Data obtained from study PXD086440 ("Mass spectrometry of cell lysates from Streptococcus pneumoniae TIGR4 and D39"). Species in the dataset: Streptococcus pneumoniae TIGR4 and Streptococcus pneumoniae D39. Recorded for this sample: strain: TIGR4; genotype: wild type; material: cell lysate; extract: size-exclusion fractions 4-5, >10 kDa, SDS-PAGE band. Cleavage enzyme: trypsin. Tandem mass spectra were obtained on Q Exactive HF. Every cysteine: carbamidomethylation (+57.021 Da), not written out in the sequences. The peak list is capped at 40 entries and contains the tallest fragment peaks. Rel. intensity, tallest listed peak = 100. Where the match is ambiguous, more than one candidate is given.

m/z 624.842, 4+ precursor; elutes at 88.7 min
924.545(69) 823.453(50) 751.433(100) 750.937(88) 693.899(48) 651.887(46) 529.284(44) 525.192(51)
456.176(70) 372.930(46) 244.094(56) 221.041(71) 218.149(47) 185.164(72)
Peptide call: LVQPNEDSIPTAGLHTIEHLLAK [weak]
Precursor neutral mass: 2495.339 Da
Labelled peaks: a2 185.164 | y2 218.149 | NE internal 244.094 | PNED internal 456.176 | y12 2+ 651.887 | y13-NH3 2+ 693.899 | y14 2+ 750.937 | y14 2+ 13C 751.433 | y8 924.545